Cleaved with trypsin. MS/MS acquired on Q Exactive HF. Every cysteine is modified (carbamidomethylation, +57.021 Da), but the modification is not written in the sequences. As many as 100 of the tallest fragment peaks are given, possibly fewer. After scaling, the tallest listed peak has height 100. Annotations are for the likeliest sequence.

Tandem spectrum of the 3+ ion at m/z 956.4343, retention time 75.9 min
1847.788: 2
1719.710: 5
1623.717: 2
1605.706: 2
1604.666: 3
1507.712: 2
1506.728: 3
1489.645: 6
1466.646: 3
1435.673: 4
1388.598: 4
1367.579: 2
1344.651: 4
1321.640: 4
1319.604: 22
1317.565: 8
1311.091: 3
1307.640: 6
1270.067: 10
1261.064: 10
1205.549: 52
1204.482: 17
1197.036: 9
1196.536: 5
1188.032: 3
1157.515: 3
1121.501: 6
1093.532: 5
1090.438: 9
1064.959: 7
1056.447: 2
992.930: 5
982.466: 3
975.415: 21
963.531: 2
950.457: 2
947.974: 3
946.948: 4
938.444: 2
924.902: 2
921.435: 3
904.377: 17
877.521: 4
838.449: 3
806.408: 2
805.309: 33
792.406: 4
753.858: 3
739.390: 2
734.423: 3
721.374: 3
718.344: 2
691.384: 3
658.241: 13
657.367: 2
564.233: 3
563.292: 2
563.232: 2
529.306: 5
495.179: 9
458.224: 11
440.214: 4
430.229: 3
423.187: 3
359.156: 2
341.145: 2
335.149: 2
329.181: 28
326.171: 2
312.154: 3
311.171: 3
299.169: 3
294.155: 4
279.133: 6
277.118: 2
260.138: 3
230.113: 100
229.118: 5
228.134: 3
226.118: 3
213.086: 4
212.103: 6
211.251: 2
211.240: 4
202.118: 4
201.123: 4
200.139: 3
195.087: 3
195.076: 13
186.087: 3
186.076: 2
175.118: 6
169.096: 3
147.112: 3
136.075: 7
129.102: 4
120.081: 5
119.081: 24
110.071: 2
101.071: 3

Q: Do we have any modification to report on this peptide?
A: Negative.

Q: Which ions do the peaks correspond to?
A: 175.118 -> y1 | 335.149 -> y2 | 495.179 -> y3 | 658.241 -> y4 | 805.309 -> y5 | 904.377 -> y6 | 975.415 -> y7 | 1090.438 -> y8 | 1204.482 -> y9 | 1317.565 -> y10 | 1388.598 -> y11 | 1489.645 -> y12 | 1604.666 -> y13 | 1719.710 -> y14 | 1847.788 -> y15 | 992.930 -> y16^2 | 1064.959 -> y18^2 | 1121.501 -> y19^2 | 1205.549 -> y21^2 | 1270.067 -> y22^2 | 1319.604 -> y23^2 | 230.113 -> b2 | 329.181 -> b3 | 458.224 -> b4 | 739.390 -> b7 | 946.948 -> b18^2 | 982.466 -> b19^2 | 1056.447 -> y18-17^2 | 1196.536 -> y21-18^2 | 1197.036 -> y21-17^2 | 1261.064 -> y22-18^2 | 1311.091 -> y23-17^2 | 212.103 -> b2-18 | 213.086 -> b2-17 | 311.171 -> b3-18 | 312.154 -> b3-17 | 440.214 -> b4-18 | 938.444 -> b18-17^2 | 202.118 -> a2 | 430.229 -> a4 | 169.096 -> int. PA | 200.139 -> int. QV-28 | 201.123 -> int. VE-28 | 228.134 -> int. QV | 229.118 -> int. VE | 299.169 -> int. ALN | 326.171 -> int. VEP | 359.156 -> int. KDD | 563.292 -> int. PALGSH | 101.071 -> immonium Q | 110.071 -> immonium H | 120.081 -> immonium F | 136.075 -> immonium Y

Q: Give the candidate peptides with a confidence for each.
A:
- TQVEPALGSHKDDTALNDAVFYCCR, 90%

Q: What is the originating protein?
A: Vitelline membrane outer layer protein 1 homolog (LOC116292777, A0A6P8HLZ2, Actinia tenebrosa), residues 136 to 160.